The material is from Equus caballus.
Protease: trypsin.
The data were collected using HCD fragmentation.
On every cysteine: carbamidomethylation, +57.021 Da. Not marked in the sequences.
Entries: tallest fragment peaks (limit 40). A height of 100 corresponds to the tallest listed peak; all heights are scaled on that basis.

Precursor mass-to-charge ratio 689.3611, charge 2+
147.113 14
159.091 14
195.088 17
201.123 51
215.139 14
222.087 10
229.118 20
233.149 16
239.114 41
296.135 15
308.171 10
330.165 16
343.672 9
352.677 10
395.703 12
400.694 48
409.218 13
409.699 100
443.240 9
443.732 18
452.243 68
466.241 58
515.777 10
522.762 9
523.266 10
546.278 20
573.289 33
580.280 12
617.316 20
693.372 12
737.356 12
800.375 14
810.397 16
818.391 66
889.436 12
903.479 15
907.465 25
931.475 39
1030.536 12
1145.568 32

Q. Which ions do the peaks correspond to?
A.
mz,ion
233.15,y2
239.11,b2
296.14,b3
409.22,b4
546.28,b5
617.32,b6
352.68,b7++
818.39,b8
409.70,b8++
931.48,b9
466.24,b9++
1030.54,b10
515.78,b10++
1145.57,b11
573.29,b11++
215.14,y2-H2O
330.17,y3-H2O
343.67,b7-H2O++
800.38,b8-H2O
400.69,b8-H2O++
903.48,a9
195.09,int HG
201.12,int DL-CO
229.12,int DL
308.17,int HGI

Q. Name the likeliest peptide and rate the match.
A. THGIHASNIVDLT, near certain